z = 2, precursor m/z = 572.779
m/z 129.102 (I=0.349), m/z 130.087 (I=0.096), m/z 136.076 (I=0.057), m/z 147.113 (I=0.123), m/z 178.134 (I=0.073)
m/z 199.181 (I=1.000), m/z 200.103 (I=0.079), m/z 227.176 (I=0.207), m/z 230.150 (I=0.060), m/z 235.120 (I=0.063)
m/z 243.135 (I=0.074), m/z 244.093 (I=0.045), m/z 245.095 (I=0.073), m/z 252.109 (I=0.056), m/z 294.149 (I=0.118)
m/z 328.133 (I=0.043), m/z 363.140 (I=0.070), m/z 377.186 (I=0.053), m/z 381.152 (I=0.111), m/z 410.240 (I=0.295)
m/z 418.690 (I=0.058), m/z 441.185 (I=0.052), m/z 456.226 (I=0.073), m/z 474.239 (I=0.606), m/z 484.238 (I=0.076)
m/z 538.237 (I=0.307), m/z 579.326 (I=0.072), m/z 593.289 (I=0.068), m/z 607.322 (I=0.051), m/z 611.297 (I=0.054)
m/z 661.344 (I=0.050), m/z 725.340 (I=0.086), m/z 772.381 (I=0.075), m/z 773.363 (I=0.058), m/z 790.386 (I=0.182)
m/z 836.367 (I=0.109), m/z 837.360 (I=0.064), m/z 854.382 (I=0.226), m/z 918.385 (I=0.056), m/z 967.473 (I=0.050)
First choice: LIENHPM(+15.99)M(+15.99)K, 99%
Modified residues: oxidation on M7 and oxidation on M8; Molecular formula: C48H81N13O15S2; Theoretical neutral mass: 1143.5417 Da; Intensity explained: 69%; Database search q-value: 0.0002; Organism: Treponema denticola
Ion assignments: 129.10 y1-H2O+ | 130.09 y1-NH3+ | 147.11 y1+ | 199.18 a2+ | 227.18 b2+ | 230.15 y2-CH4SO+ | 294.15 y2+ | 363.14 int(ENH-H2O) | 377.19 y3-CH4SO+ | 381.15 int(ENH) | 441.19 y3+ | 474.24 y4-CH4SO+ | 538.24 y4+ | 579.33 a5+ | 607.32 b5+ | 611.30 y5-CH4SO+ | 725.34 y6-CH4SO+ | 854.38 y7-CH4SO+ | 918.39 y7+ | 967.47 y8-CH4SO+

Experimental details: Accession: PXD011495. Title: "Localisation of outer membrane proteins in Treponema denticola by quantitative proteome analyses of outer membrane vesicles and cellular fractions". The specimen is from Treponema denticola ATCC 35405. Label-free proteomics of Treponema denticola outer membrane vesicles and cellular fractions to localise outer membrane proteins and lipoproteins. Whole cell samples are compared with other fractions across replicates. Conditions of this sample: strain: ATCC 35405. The proteins underwent trypsin digestion. MS used: Q Exactive.